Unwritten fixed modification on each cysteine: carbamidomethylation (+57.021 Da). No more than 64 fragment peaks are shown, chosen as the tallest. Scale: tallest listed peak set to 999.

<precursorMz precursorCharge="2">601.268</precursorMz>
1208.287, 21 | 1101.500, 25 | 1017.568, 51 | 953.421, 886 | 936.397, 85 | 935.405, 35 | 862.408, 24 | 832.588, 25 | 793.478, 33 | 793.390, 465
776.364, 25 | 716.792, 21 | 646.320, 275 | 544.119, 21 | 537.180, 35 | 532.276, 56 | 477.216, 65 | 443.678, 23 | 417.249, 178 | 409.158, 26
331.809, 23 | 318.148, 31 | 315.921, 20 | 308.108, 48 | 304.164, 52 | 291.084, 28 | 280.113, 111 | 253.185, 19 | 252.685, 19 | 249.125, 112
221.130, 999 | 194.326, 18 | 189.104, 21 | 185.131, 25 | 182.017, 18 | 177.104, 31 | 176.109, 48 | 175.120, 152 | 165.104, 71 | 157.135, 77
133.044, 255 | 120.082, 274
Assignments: 175.120 = y1, 304.164 = y2, 417.249 = y3, 532.276 = y4, 646.320 = y5, 793.390 = y6, 953.421 = y7, 477.216 = y7++, 249.125 = b2, 409.158 = b3, 776.364 = y6-NH3, 935.405 = y7-H2O, 936.397 = y7-NH3, 221.130 = a2, 280.113 = int(FC-CO), 308.108 = int(FC), 537.180 = int(CFND), 120.082 = immonium F, 133.044 = immonium C(cam)
Plausible peptides:
* TFCFNDLER (confidence 99%)
Mods: only the fixed ones; Chemical formula: C52H76N14O17S; Bond coverage: 7 of 8; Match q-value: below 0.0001; From protein: TD and POZ domain-containing protein 5-like (LOC113494595, A0A7E5VKI1); Species: Trichoplusia ni; Observed mass: 1200.521 Da; Stretches of unproven order: T1-F2

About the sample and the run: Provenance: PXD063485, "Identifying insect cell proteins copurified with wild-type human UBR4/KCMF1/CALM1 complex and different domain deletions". Organism of origin: Trichoplusia ni. The sample: strain: High Five cells; material: purified recombinant human UBR4/KCMF1/CALM1 complex with copurified insect proteins; extract: HisTrap affinity and size-exclusion purification. The proteins underwent trypsin digestion. Setup: Orbitrap Exploris 480, HCD.